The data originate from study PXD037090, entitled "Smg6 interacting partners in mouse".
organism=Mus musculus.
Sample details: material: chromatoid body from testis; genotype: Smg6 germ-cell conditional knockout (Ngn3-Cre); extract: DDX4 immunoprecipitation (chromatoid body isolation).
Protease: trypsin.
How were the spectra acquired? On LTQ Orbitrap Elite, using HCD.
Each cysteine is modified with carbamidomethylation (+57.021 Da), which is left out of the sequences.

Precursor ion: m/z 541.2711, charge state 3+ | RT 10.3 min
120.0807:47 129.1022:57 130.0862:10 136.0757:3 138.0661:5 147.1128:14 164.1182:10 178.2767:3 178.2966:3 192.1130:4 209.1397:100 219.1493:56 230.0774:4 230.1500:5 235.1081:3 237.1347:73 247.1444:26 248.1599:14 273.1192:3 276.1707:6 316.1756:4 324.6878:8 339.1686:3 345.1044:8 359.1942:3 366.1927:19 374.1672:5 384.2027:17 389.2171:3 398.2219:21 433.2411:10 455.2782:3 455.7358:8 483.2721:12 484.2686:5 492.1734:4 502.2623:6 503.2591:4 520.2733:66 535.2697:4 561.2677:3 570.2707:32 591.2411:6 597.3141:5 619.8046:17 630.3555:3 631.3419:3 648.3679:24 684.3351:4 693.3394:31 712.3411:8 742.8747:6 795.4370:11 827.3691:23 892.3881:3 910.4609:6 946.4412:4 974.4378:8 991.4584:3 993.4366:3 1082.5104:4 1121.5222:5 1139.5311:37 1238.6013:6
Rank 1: HVFVGGDDFKSGQTK
ID confidence: secure, 99%
Mods: none
Elemental formula: C72H108N20O23
Monoisotopic mass: 1620.7896 Da
Precursor error: +1.1 ppm
Bonds covered: 13 of 14
From protein: Inositol-3-phosphate synthase 1 (Isyna1, Q9JHU9)
Organism: Mus musculus
Order not shown by the fragments: G12-Q13
Peak labels: 120.08 imm. F, 129.10 y1-H2O, 130.09 y1-NH3, 147.11 y1, 209.14 a2, 219.15 VF-CO internal, 230.08 GGD internal, 230.15 y2-H2O, 237.13 b2, 247.14 VF internal, 248.16 y2, 273.12 SGQ internal, 276.17 FK internal, 316.18 y6-NH3++, 324.69 y6++, 345.10 GGDD internal, 359.19 y3-NH3, 366.19 b3-H2O, 374.17 SGQT internal, 384.20 b3, 389.22 y7-H2O++, 398.22 y7++, 433.24 y4, 455.28 a4, 455.74 y8++, 483.27 b4, 502.26 y5-H2O, 520.27 y5, 535.27 precursor-H2O+++, 561.27 y11-H2O++, 570.27 y11++, 597.31 b6, 619.80 y12++, 630.36 y6-H2O, 631.34 y6-NH3, 648.37 y6, 684.34 y13-H2O++, 693.34 y13++, 712.34 b7, 742.87 y14++, 795.44 y7, 827.37 b8, 910.46 y8, 946.44 a9, 974.44 b9, 1082.51 y10, 1121.52 y11-H2O, 1139.53 y11, 1238.60 y12